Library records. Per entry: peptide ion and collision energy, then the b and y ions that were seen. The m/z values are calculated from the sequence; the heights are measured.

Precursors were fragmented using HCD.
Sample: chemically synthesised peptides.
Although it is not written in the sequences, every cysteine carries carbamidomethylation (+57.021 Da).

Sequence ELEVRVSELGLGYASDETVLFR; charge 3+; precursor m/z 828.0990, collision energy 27
1445.763[703] <b13>, 1427.717[359] <y13>, 1282.700[3909] <b12>, 1257.611[3789] <y11>, 1225.679[2365] <b11>, 1200.589[2074] <y10>
1120.582[715] <y20++>, 1112.595[4458] <b10>, 1055.573[1483] <b9>, 1037.526[7808] <y9>, 1006.526[213] <y18++>, 974.979[187] <b18++>
966.489[10000] <y8>, 942.489[1289] <b8>, 879.457[3181] <y7>, 813.446[630] <b7>, 802.420[266] <b15++>, 770.904[204] <y14++>
764.430[1962] <y6>, 758.904[462] <b14++>, 726.414[356] <b6>, 723.385[779] <b13++>, 685.851[200] <y12++>, 641.854[2255] <b12++>
635.388[1666] <y5>, 629.309[318] <y11++>, 627.346[430] <b5>, 613.343[892] <b11++>, 600.798[763] <y10++>, 556.801[1680] <b10++>
534.340[1119] <y4>, 528.290[418] <b9++>, 519.267[447] <y9++>, 471.748[252] <b8++>, 440.232[154] <y7++>, 435.271[2188] <y3>
372.177[359] <b3>, 322.187[1716] <y2>, 243.134[781] <b2>, 175.119[1271] <y1>

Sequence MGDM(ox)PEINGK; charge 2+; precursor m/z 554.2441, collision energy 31
976.440[2539] <y9>, 919.419[851] <y8>, 804.392[1190] <y7>, 790.311[248] <b7>, 677.227[356] <b6>, 657.357[10000] <y6>
560.304[475] <y5>, 488.724[284] <y9++>, 451.132[2145] <b4>, 431.261[1433] <y4>, 402.700[985] <y7++>, 329.182[246] <y6++>
318.177[2000] <y3>, 304.096[3967] <b3>, 204.134[1138] <y2>, 189.069[972] <b2>, 147.113[719] <y1>

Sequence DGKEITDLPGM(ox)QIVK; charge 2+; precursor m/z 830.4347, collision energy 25
1513.757[432] <b14>, 1414.688[401] <b13>, 1359.719[1790] <y12>, 1301.604[196] <b12>, 1230.676[2336] <y11>, 1173.546[248] <b11>
1117.592[5430] <y10>, 1026.510[137] <b10>, 1016.544[2275] <y9>, 969.489[207] <b9>, 901.518[3484] <y8>, 872.436[4888] <b8>
788.433[10000] <y7>, 772.921[2231] <y14++>, 759.352[2615] <b7>, 757.382[482] <b14++>, 744.411[763] <y13++>, 707.848[369] <b13++>
691.381[504] <y6>, 651.306[388] <b12++>, 644.325[1528] <b6>, 634.359[143] <y5>, 543.277[4658] <b5>, 487.324[410] <y4>
430.193[4253] <b4>, 359.265[295] <y3>, 301.151[1508] <b3>, 246.181[796] <y2>, 147.113[837] <y1>

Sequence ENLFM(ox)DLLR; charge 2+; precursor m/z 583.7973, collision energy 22
1037.545[60] <y8>, 992.476[184] <b8>, 923.502[3135] <y7>, 879.392[183] <b7>, 810.418[10000] <y6>, 766.308[156] <b6>
663.349[9590] <y5>, 651.281[240] <b5>, 519.276[941] <y8++>, 516.314[6323] <y4>, 504.245[493] <b4>, 462.255[4968] <y7++>
405.713[4258] <y6++>, 401.287[1447] <y3>, 357.177[2739] <b3>, 332.178[104] <y5++>, 288.203[3552] <y2>, 244.093[4963] <b2>
175.119[4424] <y1>

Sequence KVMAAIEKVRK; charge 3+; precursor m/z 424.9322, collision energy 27
914.578[1017] <y8>, 843.541[682] <y7>, 772.504[895] <y6>, 743.412[309] <b7>, 659.420[2610] <y5>, 614.369[736] <b6>
572.847[9692] <y10++>, 563.842[568] <b10++>, 530.377[1912] <y4>, 523.313[10000] <y9++>, 501.285[1514] <b5>, 457.793[1859] <y8++>
430.248[267] <b4>, 422.274[740] <y7++>, 402.282[1531] <y3>, 386.756[457] <y6++>, 359.211[259] <b3>, 330.214[609] <y5++>
303.214[306] <y2>, 265.692[657] <y4++>, 228.171[238] <b2>, 147.113[626] <y1>

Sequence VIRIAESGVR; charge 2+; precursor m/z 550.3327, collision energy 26
925.547[4685] <b9>, 731.405[3259] <y7>, 682.425[7100] <b6>, 618.321[1907] <y6>, 547.283[863] <y5>, 418.241[8760] <y4>
413.743[523] <b8++>, 385.232[352] <b7++>, 369.261[2605] <b3>, 213.160[9346] <b2>, 175.119[10000] <y1>